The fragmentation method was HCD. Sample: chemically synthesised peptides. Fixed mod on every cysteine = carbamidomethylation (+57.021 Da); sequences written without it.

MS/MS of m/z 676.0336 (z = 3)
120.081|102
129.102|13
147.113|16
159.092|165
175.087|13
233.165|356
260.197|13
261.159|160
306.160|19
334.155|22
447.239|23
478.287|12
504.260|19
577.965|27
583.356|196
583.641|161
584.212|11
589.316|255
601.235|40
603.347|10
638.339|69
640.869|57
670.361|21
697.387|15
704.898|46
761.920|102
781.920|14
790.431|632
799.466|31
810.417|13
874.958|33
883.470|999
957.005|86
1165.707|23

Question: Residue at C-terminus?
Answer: Lysine (K)

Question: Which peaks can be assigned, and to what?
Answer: 147.113 is y(1) +K; 260.197 is y(2) +L; 603.347 is y(6); 799.466 is y(8) +PV; 478.287 is y(9) 2+ +R; 1165.707 is y(11) +PI; 583.356 is y(11) 2+; 640.869 is y(12) 2+ +D; 704.898 is y(13) 2+ +Q; 761.920 is y(14) 2+ +N; 790.431 is y(15) 2+ +G; 883.470 is y(16) 2+ +W; 589.316 is y(16) 3+; 957.005 is y(17) 2+ +F; 638.339 is y(17) 3+; 261.159 is b(2) +LF; 447.239 is b(3) +W; 504.260 is b(4) +G; 129.102 is y(1)-H2O; 781.920 is y(15)-NH3 2+; 233.165 is a(2); 670.361 is precursor-NH3 3+; 306.160 is int(FW-CO); 334.155 is int(FW); 120.081 is Imm-F; 159.092 is Imm-W

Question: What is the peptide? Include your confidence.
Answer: LFWGNQDPIRPVSQGALK
Assignment confidence: 99%